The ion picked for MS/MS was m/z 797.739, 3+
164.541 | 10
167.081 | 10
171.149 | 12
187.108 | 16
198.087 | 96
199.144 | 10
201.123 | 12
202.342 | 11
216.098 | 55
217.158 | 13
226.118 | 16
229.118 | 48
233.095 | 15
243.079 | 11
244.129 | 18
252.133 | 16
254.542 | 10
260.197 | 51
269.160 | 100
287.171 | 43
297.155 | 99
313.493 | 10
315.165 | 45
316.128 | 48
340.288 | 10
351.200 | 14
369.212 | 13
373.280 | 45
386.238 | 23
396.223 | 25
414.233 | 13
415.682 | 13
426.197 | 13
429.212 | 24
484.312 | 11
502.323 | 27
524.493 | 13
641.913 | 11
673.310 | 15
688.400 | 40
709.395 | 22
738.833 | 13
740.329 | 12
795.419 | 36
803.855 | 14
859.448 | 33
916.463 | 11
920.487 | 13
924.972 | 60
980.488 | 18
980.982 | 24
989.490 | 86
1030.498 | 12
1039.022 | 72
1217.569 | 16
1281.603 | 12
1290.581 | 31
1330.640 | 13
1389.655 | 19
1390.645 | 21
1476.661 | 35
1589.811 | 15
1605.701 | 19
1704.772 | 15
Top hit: AGSVVEMQGDEMTRVIWELIK [99%]
Chemical formula: C104H171N27O33S2
Theoretical neutral mass: 2390.1974 Da
Explained intensity: 68%
Backbone bonds with an ion: 11 of 20
Taxon: Sparus aurata
Observed mass: 2390.195 Da
Order not shown by the fragments: A1-S3, G9-D10, E11-I16, I20-K21
Fragment ions: 260.20 = y2, 373.28 = y3, 502.32 = y4, 688.40 = y5, 709.40 = y11++, 795.42 = y13++, 859.45 = y14++, 924.97 = y15++, 989.49 = y16++, 1039.02 = y17++, 216.10 = b3, 315.17 = b4, 414.23 = b5, 484.31 = y4-H2O, 916.46 = y15-NH3++, 980.49 = y16-H2O++, 980.98 = y16-NH3++, 198.09 = b3-H2O, 297.16 = b4-H2O, 396.22 = b5-H2O, 287.17 = a4, 386.24 = a5, 171.15 = internal-VV-CO, 187.11 = internal-SV, 199.14 = internal-VV, 201.12 = internal-VE-CO, 226.12 = internal-GSV-H2O, 229.12 = internal-VE, 233.10 = internal-MT, 244.13 = internal-GSV, 316.13 = internal-WE, 429.21 = internal-IWE

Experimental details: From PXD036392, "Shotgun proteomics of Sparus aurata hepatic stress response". In terms of species, the sample is from Sparus aurata. Conditions of this sample: material: liver; trial: overcrowding; time: 54 days. Peptides were generated by digestion with trypsin. Note that the instrument was Q Exactive.